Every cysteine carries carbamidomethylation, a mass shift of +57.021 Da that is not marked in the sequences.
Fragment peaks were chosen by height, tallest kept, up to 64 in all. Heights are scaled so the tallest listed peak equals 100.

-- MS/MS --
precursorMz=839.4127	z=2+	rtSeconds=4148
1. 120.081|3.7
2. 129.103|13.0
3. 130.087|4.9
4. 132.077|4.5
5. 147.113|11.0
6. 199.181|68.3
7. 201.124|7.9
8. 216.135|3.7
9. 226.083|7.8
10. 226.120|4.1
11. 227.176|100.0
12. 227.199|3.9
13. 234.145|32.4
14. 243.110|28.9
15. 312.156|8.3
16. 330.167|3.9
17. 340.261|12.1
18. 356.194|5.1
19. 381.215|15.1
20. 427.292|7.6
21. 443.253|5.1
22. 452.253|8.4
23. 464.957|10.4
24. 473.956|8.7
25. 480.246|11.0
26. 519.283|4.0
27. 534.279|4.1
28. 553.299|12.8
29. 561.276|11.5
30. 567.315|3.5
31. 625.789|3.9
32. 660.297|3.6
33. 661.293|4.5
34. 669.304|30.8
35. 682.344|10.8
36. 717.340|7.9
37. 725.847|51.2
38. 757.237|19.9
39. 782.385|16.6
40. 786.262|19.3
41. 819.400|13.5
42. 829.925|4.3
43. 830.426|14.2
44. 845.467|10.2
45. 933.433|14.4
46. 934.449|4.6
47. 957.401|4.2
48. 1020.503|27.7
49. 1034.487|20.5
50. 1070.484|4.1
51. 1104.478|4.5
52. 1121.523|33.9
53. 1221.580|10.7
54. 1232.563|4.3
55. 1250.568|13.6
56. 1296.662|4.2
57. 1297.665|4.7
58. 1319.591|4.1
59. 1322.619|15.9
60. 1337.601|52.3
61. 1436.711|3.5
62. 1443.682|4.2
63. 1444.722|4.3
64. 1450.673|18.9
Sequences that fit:
- ILISESTNHETAFSK picked at isotope +1 (90%)
Mods: none
Calculated monoisotopic mass: 1675.8417 Da
Share of listed intensity explained: 71%
Backbone bonds with an ion: 13 of 14
Measured neutral mass: 1676.811 Da (M+1 peak)
Fragment ions: y1 147.113, y2 234.145, y3 381.215, y4 452.253, y5 553.299, y6 682.344, y7 819.400, y9 1034.487, y10 1121.523, y11 1250.568, y11^2 625.789, y12 1337.601, y12^2 669.304, y13 1450.673, y13^2 725.847, y14^2 782.385, b2 227.176, b3 340.261, b4 427.292, b12 1296.662, y1-18 129.103, y1-17 130.087, y2-18 216.135, y11-18 1232.563, y12-18 1319.591, y12-18^2 660.297, y13-17^2 717.340, a2 199.181, precursor-18^2 829.925, precursor-17^2 830.426, int(IS) 201.124, int(ISE-18) 312.156, int(ISE) 330.167, int(LISE) 443.253, Imm-F 120.081, b12 13C 1297.665

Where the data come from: Sample: Homo sapiens. The protease here was trypsin. Acquired with HCD fragmentation.